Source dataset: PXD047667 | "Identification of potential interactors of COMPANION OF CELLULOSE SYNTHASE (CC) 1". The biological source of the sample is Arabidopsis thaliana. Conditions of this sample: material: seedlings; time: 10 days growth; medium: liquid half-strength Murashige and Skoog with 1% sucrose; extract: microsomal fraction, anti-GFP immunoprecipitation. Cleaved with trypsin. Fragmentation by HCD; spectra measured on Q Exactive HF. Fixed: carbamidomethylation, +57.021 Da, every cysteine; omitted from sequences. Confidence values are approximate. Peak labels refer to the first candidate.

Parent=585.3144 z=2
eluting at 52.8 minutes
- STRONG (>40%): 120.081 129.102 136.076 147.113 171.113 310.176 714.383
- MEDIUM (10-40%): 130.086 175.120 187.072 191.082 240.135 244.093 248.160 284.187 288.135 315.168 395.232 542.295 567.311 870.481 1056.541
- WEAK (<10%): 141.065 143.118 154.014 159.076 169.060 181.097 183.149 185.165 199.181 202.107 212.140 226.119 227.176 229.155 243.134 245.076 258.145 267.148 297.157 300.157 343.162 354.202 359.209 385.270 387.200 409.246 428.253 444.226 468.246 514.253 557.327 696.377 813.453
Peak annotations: 147.113 y1, 310.176 y2, 409.246 y3, 567.311 y5, 714.383 y6, 813.453 y7, 870.481 y8, 1056.541 y10, 171.113 b2, 300.157 b3, 129.102 y1-18, 130.086 y1-17, 696.377 y6-18, 143.118 a2, 141.065 internal GT-18, 159.076 internal GT, 169.060 internal GE-18, 187.072 internal GE, 240.135 internal GTV-18, 244.093 internal GEG, 258.145 internal GTV, 343.162 internal GEGV, 120.081 imm(F), 136.076 imm(Y)
Candidate sequences:
* IGEGVFGTVYK	high
Precursor mass error: +1.2 ppm; Intensity explained: 67%; Bonds covered: 9 of 10; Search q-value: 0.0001; Precursor neutral mass: 1168.614 Da; Order not shown by the fragments: G7-T8